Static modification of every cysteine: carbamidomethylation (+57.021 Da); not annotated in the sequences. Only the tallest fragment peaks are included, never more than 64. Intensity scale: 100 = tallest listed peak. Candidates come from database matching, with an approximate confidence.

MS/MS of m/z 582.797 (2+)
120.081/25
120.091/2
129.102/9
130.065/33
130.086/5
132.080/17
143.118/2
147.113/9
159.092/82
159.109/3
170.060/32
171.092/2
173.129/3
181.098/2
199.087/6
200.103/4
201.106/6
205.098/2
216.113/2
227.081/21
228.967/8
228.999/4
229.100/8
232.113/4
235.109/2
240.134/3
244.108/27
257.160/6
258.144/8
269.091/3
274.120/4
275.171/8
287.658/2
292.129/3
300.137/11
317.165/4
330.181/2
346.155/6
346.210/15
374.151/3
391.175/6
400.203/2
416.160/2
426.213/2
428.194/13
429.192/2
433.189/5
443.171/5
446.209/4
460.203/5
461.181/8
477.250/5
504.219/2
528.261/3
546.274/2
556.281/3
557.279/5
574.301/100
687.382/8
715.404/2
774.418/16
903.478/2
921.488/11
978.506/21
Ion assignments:
  147.113 y1
  275.171 y2
  346.210 y3
  477.250 y4
  574.301 y5
  287.658 y5++
  687.382 y6
  774.418 y7
  921.488 y8
  978.506 y9
  244.108 b2
  391.175 b3
  129.102 y1-H2O
  130.086 y1-NH3
  257.160 y2-H2O
  258.144 y2-NH3
  557.279 y5-NH3
  903.478 y8-H2O
  460.203 b4-H2O
  216.113 a2
  200.103 AQ internal
  201.106 PM-CO internal
  205.098 GF internal
  229.100 PM internal
  235.109 FS internal
  274.120 GFS-H2O internal
  292.129 GFS internal
  300.137 PMA internal
  428.194 PMAQ internal
  120.081 immonium F
  159.092 immonium W
Proposed peptides:
1. WGFSIPMAQK (50%)
2. WGFSLPMAQK (50%)
These differ only by I and L, which have the same mass.
Neutral mass: 1163.579 Da

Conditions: Experimental condition: organism: Metallosphaera javensis and Candidatus Micrarchaeota ARM-1; material: whole cells; treatment: co-culture with symbiont ARM-1. Proteolysis was carried out with trypsin. Fragment spectra were generated by HCD and measured on Orbitrap Exploris 480.